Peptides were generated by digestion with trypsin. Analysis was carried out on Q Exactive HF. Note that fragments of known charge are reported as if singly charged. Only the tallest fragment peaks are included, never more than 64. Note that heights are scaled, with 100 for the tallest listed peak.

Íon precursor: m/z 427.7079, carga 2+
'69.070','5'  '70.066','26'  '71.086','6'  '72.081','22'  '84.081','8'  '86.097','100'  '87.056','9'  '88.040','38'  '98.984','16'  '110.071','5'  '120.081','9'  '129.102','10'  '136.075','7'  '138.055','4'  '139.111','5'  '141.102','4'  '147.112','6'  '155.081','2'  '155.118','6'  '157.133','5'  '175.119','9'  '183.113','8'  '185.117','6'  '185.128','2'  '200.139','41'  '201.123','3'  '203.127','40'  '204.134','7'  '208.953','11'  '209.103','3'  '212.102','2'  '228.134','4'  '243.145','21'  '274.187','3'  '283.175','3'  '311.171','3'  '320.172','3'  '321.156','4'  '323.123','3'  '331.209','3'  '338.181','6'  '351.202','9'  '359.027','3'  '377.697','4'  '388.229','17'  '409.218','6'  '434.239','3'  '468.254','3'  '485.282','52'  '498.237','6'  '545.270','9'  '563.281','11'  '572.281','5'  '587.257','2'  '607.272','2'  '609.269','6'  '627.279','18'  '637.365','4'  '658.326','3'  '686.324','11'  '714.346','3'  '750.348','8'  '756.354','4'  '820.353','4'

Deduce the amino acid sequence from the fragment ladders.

Taking the precursor at m/z 427.7079 with its charge of 2+, we get a neutral mass of 853.401 Da.

Take water plus a proton (19.018) as the start and read the y series from the C-terminus:
y1 147.112: +128.094 = K
y2 204.134: +57.022 = G
y3 351.202: +147.068 = F
y4 498.237: +147.035 = M(+15.99)
y5 627.279: +129.042 = E
Whole peptide (MH+) minus the last y ion: 227.13 = a gap that could be A + R, or L/I + N, or Q + V

Result: [227.13 Da]EM[Oxidation]FGK, incomplete where a mass is shown.

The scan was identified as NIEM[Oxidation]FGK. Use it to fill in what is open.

227.13 = NI (calculated 227.127)
Its calculated mass is 853.400 Da, and the precursor gives 853.401.

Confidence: 99%
Peak annotations: y1 (147.112), y2 (204.134), y3 (351.202), y4 (498.237), y5 (627.279), b2 (228.134), y1-18 (129.102), y4-64 (434.239), y5-64 (563.281), y5-18 (609.269), a1 (87.056), a2 (200.139), imm K-17 (84.081), imm L/I (86.097), imm F (120.081)